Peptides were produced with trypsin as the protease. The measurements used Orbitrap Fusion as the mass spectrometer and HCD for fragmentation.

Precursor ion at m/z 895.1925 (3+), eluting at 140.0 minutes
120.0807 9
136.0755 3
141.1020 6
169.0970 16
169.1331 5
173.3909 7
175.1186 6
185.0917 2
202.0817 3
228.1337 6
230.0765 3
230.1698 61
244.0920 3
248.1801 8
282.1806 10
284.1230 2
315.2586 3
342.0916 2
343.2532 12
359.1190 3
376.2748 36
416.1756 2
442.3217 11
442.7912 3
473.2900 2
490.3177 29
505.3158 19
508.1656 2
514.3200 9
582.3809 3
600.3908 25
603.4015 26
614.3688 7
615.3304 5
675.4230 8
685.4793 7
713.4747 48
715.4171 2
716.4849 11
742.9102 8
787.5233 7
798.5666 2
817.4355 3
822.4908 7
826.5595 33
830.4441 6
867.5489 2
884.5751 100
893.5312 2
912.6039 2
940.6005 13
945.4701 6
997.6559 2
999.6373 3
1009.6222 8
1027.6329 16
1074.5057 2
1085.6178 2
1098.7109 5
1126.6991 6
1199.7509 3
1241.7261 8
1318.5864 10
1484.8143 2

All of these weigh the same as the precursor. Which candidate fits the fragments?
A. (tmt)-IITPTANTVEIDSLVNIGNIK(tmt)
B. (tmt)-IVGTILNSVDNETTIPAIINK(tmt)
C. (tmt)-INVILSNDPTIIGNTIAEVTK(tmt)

Answer B: (tmt)-IVGTILNSVDNETTIPAIINK(tmt). b and y ions matched in the spectrum: 3 for A, 20 for B and 2 for C.

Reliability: secure
Annotation: int PA-CO 141.1020, int PA 169.0970, int NS 202.0817, int LN 228.1337, int DN 230.0765, whole tag 230.1698, int NE 244.0920, int IPA 282.1806, a1 315.2586, b1 343.2532, int DNE 359.1190, y1 376.2748, int NSVD 416.1756, b2 442.3217, y6++ 442.7912, y2-NH3 473.2900, y2 490.3177, b4-H2O 582.3809, b4 600.3908, y3 603.4015, a5 685.4793, b5 713.4747, y4 716.4849, y5 787.5233, a6 798.5666, b6 826.5595, y6-NH3 867.5489, y6 884.5751, a7 912.6039, b7 940.6005, y7 997.6559, a8 999.6373, b8-H2O 1009.6222, b8 1027.6329, y8 1098.7109, b9 1126.6991, y9 1199.7509, b10 1241.7261, b12 1484.8143